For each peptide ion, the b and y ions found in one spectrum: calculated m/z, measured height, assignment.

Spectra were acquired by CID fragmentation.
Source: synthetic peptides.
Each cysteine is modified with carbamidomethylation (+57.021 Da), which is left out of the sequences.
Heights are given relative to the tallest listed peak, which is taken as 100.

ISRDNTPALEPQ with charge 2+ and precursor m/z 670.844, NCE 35
mz 201.12 intens 1 b2
mz 244.13 intens 46 y2
mz 344.17 intens 1 b6++
mz 357.22 intens 1 b3
mz 373.17 intens 10 y3
mz 392.70 intens 1 b7++
mz 428.22 intens 1 b8++
mz 472.25 intens 3 b4
mz 484.76 intens 2 b9++
mz 486.26 intens 2 y4
mz 549.28 intens 9 b10++
mz 557.29 intens 1 y5
mz 570.79 intens 1 y10++
mz 586.29 intens 2 b5
mz 597.81 intens 9 b11++
mz 614.30 intens 1 y11++
mz 654.35 intens 23 y6
mz 687.34 intens 21 b6
mz 755.39 intens 2 y7
mz 784.39 intens 1 b7
mz 855.43 intens 8 b8
mz 869.44 intens 1 y8
mz 968.52 intens 37 b9
mz 984.46 intens 1 y9
mz 1097.56 intens 100 b10
mz 1140.56 intens 1 y10
mz 1194.61 intens 2 b11

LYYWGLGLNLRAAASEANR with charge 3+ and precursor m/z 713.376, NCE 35
mz 245.12 intens 1 y4++
mz 277.15 intens 8 b2
mz 289.16 intens 1 y2
mz 324.16 intens 1 y6++
mz 360.20 intens 1 y3
mz 395.20 intens 3 y8++
mz 440.22 intens 7 b3
mz 473.25 intens 3 y9++
mz 489.24 intens 2 y4
mz 529.79 intens 4 y10++
mz 576.27 intens 6 y5
mz 586.81 intens 11 y11++
mz 626.30 intens 9 b4
mz 643.35 intens 11 y12++
mz 647.31 intens 9 y6
mz 671.86 intens 45 y13++
mz 675.37 intens 6 b11++
mz 683.32 intens 12 b5
mz 718.35 intens 1 y7
mz 728.40 intens 14 y14++
mz 746.41 intens 9 b13++
mz 756.92 intens 64 y15++
mz 781.93 intens 5 b14++
mz 789.38 intens 4 y8
mz 796.40 intens 12 b6
mz 825.44 intens 3 b15++
mz 849.96 intens 56 y16++
mz 853.42 intens 4 b7
mz 889.96 intens 3 b16++
mz 925.48 intens 2 b17++
mz 931.49 intens 100 y17++
mz 945.49 intens 3 y9
mz 966.51 intens 4 b8
mz 982.50 intens 2 b18++
mz 1013.02 intens 3 y18++
mz 1058.57 intens 1 y10
mz 1080.55 intens 1 b9
mz 1172.61 intens 1 y11
mz 1193.64 intens 1 b10
mz 1285.70 intens 1 y12
mz 1349.74 intens 1 b11
mz 1420.77 intens 1 b12
mz 1778.92 intens 1 b16

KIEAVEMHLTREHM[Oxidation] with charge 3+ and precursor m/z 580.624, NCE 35
mz 166.05 intens 3 y1
mz 186.12 intens 1 b3++
mz 242.19 intens 3 b2
mz 271.17 intens 1 b5++
mz 303.11 intens 3 y2
mz 345.16 intens 1 y5++
mz 371.23 intens 3 b3
mz 401.21 intens 2 b7++
mz 401.70 intens 2 y6++
mz 432.15 intens 3 y3
mz 442.27 intens 6 b4
mz 469.74 intens 14 b8++
mz 470.23 intens 14 y7++
mz 526.28 intens 12 b9++
mz 535.75 intens 29 y8++
mz 541.33 intens 9 b5
mz 588.26 intens 2 y4
mz 600.27 intens 4 y9++
mz 649.80 intens 10 y10++
mz 654.86 intens 3 b11++
mz 670.38 intens 9 b6
mz 685.32 intens 19 y11++
mz 689.30 intens 15 y5
mz 719.38 intens 11 b12++
mz 749.84 intens 86 y12++
mz 787.91 intens 39 b13++
mz 801.42 intens 7 b7
mz 802.39 intens 13 y6
mz 806.38 intens 100 y13++
mz 938.48 intens 2 b8
mz 939.45 intens 3 y7
mz 1051.56 intens 1 b9
mz 1070.49 intens 1 y8
mz 1199.53 intens 1 y9
mz 1369.64 intens 1 y11
mz 1437.75 intens 1 b12

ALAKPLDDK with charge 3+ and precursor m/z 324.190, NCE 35
mz 147.11 intens 1 y1
mz 185.13 intens 13 b2
mz 189.09 intens 1 y3++
mz 192.63 intens 1 b4++
mz 241.16 intens 1 b5++
mz 256.17 intens 1 b3
mz 262.14 intens 6 y2
mz 294.16 intens 1 y5++
mz 297.70 intens 1 b6++
mz 355.22 intens 1 b7++
mz 358.20 intens 1 y6++
mz 377.17 intens 1 y3
mz 393.72 intens 100 y7++
mz 412.73 intens 1 b8++
mz 450.26 intens 11 y8++
mz 490.25 intens 1 y4
mz 587.30 intens 6 y5
mz 594.40 intens 1 b6
mz 715.40 intens 1 y6

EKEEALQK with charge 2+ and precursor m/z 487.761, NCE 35
mz 147.11 intens 10 y1
mz 230.15 intens 2 y4++
mz 258.14 intens 20 b2
mz 275.17 intens 14 y2
mz 294.14 intens 2 b5++
mz 359.19 intens 6 y6++
mz 387.19 intens 13 b3
mz 388.26 intens 23 y3
mz 423.24 intens 39 y7++
mz 459.29 intens 48 y4
mz 516.23 intens 9 b4
mz 587.27 intens 3 b5
mz 588.34 intens 40 y5
mz 700.35 intens 6 b6
mz 717.38 intens 100 y6
mz 828.41 intens 14 b7
mz 845.47 intens 1 y7

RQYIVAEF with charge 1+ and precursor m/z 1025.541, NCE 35
mz 285.17 intens 2 b2
mz 448.23 intens 5 b3
mz 561.31 intens 6 b4
mz 578.32 intens 1 y5
mz 660.38 intens 8 b5
mz 731.42 intens 20 b6
mz 741.38 intens 1 y6
mz 860.46 intens 100 b7
mz 869.44 intens 2 y7

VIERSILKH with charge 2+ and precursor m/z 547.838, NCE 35
mz 156.08 intens 9 y1
mz 213.16 intens 1 b2
mz 284.17 intens 2 y2
mz 293.17 intens 1 b5++
mz 299.19 intens 1 y5++
mz 342.20 intens 1 b3
mz 349.71 intens 1 b6++
mz 377.24 intens 1 y6++
mz 397.26 intens 1 y3
mz 406.26 intens 1 b7++
mz 441.76 intens 1 y7++
mz 470.30 intens 1 b8++
mz 498.30 intens 3 b4
mz 510.34 intens 1 y4
mz 585.34 intens 1 b5
mz 597.37 intens 1 y5
mz 698.42 intens 5 b6
mz 753.47 intens 1 y6
mz 811.50 intens 17 b7
mz 882.52 intens 2 y7
mz 939.60 intens 100 b8
mz 995.60 intens 1 y8

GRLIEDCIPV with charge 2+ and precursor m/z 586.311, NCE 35
mz 214.13 intens 1 b2
mz 215.14 intens 49 y2
mz 285.17 intens 1 b5++
mz 327.21 intens 1 b3
mz 328.22 intens 1 y3
mz 422.70 intens 1 b7++
mz 440.30 intens 2 b4
mz 479.24 intens 6 b8++
mz 488.25 intens 1 y4
mz 527.77 intens 12 b9++
mz 569.34 intens 4 b5
mz 603.28 intens 1 y5
mz 684.37 intens 1 b6
mz 732.32 intens 1 y6
mz 844.40 intens 2 b7
mz 845.41 intens 1 y7
mz 957.48 intens 100 b8
mz 958.49 intens 39 y8
mz 1054.54 intens 1 b9

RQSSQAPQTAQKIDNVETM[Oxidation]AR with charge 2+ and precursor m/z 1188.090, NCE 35
mz 372.20 intens 1 b3
mz 459.23 intens 1 b4
mz 494.24 intens 3 y4
mz 587.29 intens 2 b5
mz 656.34 intens 1 b12++
mz 658.33 intens 7 b6
mz 755.38 intens 7 b7
mz 810.90 intens 1 y14++
mz 827.42 intens 1 b15++
mz 836.39 intens 56 y7
mz 859.43 intens 1 y15++
mz 883.44 intens 2 b8
mz 941.47 intens 2 b17++
mz 951.42 intens 2 y8
mz 984.49 intens 2 b9
mz 992.00 intens 1 b18++
mz 1055.52 intens 3 b10
mz 1064.50 intens 1 y9
mz 1065.52 intens 1 b19++
mz 1101.03 intens 3 b20++
mz 1110.04 intens 10 y20++
mz 1311.68 intens 3 b12
mz 1320.66 intens 1 y11
mz 1424.76 intens 3 b13
mz 1539.79 intens 100 b14
mz 1620.80 intens 1 y14
mz 1653.83 intens 3 b15
mz 1717.85 intens 2 y15
mz 1752.90 intens 1 b16
mz 1788.89 intens 1 y16
mz 1881.94 intens 9 b17
mz 1916.95 intens 1 y17
mz 1982.99 intens 1 b18

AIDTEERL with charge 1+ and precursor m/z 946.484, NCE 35
mz 288.20 intens 6 y2
mz 300.16 intens 1 b3
mz 401.20 intens 1 b4
mz 417.25 intens 27 y3
mz 530.25 intens 2 b5
mz 546.29 intens 4 y4
mz 647.34 intens 100 y5
mz 659.29 intens 2 b6
mz 762.36 intens 5 y6
mz 815.39 intens 23 b7
mz 875.45 intens 1 y7

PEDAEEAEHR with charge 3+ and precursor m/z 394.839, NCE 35
mz 156.59 intens 10 y2++
mz 175.12 intens 16 y1
mz 221.11 intens 4 y3++
mz 227.10 intens 16 b2
mz 256.63 intens 38 y4++
mz 312.18 intens 99 y2
mz 321.15 intens 22 y5++
mz 342.13 intens 18 b3
mz 385.68 intens 100 y6++
mz 413.17 intens 45 b4
mz 421.19 intens 21 y7++
mz 441.22 intens 55 y3
mz 478.71 intens 97 y8++
mz 504.70 intens 17 b9++
mz 512.26 intens 36 y4
mz 542.21 intens 40 b5
mz 543.23 intens 50 y9++
mz 641.30 intens 15 y5
mz 671.25 intens 33 b6
mz 742.29 intens 6 b7
mz 770.34 intens 2 y6
mz 841.38 intens 1 y7
mz 871.33 intens 3 b8
mz 956.41 intens 1 y8

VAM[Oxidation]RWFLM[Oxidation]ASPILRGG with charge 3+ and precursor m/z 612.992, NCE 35
mz 258.17 intens 2 y5++
mz 289.16 intens 6 y3
mz 306.70 intens 28 y6++
mz 318.15 intens 1 b3
mz 350.21 intens 5 y7++
mz 402.25 intens 20 y4
mz 404.20 intens 4 b6++
mz 459.25 intens 12 y9++
mz 460.74 intens 11 b7++
mz 474.25 intens 7 b4
mz 515.33 intens 23 y5
mz 515.79 intens 23 y10++
mz 534.26 intens 58 b8++
mz 569.78 intens 100 b9++
mz 589.32 intens 30 y11++
mz 612.38 intens 1 y6
mz 613.30 intens 4 b10++
mz 660.33 intens 10 b5
mz 682.36 intens 5 y12++
mz 699.41 intens 30 y7
mz 718.36 intens 11 b12++
mz 760.41 intens 9 y13++
mz 770.45 intens 24 y8
mz 774.91 intens 5 b13++
mz 807.40 intens 13 b6
mz 833.93 intens 19 y14++
mz 852.96 intens 6 b14++
mz 869.45 intens 7 y15++
mz 881.47 intens 4 b15++
mz 917.49 intens 8 y9
mz 920.48 intens 19 b7
mz 1030.57 intens 1 y10
mz 1067.52 intens 3 b8
mz 1138.55 intens 2 b9
mz 1225.59 intens 10 b10